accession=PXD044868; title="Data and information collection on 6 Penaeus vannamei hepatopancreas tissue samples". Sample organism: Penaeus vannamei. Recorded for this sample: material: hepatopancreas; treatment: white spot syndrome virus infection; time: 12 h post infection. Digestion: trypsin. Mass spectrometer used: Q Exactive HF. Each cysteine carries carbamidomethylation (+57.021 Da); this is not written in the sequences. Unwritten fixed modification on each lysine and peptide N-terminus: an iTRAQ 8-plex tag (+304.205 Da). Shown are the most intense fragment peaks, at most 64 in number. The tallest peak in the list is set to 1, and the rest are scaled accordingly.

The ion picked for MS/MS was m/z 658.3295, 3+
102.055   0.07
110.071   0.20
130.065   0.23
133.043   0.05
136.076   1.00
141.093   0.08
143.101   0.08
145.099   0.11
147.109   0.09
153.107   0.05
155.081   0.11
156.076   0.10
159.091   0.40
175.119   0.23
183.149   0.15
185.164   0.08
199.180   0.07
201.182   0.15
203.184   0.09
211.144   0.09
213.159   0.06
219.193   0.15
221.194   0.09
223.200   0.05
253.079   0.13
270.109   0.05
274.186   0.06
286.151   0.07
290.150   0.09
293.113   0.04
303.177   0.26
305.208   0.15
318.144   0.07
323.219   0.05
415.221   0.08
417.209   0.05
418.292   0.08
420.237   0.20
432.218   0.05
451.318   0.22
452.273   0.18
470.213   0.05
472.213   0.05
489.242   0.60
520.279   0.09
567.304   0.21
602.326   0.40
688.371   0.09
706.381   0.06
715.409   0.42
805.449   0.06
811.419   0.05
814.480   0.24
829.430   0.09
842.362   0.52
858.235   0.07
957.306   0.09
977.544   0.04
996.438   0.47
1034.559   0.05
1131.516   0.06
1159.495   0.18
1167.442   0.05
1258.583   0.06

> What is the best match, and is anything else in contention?
* FDCDPGYVLLGEQR (0.99)

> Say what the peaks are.
Imm-Y	136.076
y4	489.242
b4	842.362
b6	996.438
y6	715.409
y5	602.326
y2	303.177
y7	814.480
y1	175.119
b2	567.304
b1	452.273
b7	1159.495
internal PG	155.081
internal VL-CO	185.164
internal PGY	318.144
Imm-E	102.055
y2-NH3	286.151
b8	1258.583
internal VL	213.159
y9	1034.559
Imm-C(cam)	133.043
y4-NH3	472.213
y3	432.218
internal PGYV	417.209
internal DPG	270.109
y8	977.544

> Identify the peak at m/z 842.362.
The peak at m/z 842.362 comes from b4, that is, the first 4 residues (FDCD), charge 1+.